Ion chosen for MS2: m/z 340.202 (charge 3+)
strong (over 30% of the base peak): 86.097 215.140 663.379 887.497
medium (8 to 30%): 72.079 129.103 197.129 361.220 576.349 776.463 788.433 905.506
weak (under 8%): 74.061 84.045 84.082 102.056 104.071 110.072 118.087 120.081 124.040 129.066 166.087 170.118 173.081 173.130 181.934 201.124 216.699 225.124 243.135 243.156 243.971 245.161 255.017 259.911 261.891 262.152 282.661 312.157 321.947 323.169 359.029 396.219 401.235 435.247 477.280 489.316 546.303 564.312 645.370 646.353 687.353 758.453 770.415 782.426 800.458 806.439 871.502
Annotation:
ion	m/z
y1	118.087
y3	361.220
y4	489.316
y4^2	245.161
y5	576.349
y6	663.379
y7	776.463
y8	905.506
b2	243.135
y6-H2O	645.370
y6-NH3	646.353
y7-H2O	758.453
y8-H2O	887.497
b2-H2O	225.124
a2	215.140
internal IS-CO	173.130
internal IS	201.124
immonium V	72.079
immonium E-H2O	84.045
immonium K-NH3	84.082
immonium L/I	86.097
immonium E	102.056
Rank 1: IEISSKSRV [0.99]
Mods: none
Elemental formula: C43H79N13O15
Theoretical neutral mass: 1017.5819 Da
Matched intensity: 75%
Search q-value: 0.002

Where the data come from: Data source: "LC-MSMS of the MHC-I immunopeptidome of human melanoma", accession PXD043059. Sampled organism(s): Homo sapiens. The study maps the MHC class I immunopeptidome of human melanoma to identify tumor antigens for immunotherapy. HLA class I-bound peptides were immunopurified and sequenced by LC-MS/MS, and the peptides were identified against sample-specific databases built from RNA-sequencing. The deposited runs come from several melanoma samples (cell lines or tumor tissues), each injected once or twice, with no treatment groups. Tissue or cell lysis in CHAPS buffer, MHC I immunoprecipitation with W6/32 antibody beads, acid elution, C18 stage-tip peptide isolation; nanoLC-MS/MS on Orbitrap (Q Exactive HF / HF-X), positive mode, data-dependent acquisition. Experimental condition: extract: MHC class I immunoprecipitated peptides. The peptides were not produced by a protease digestion step.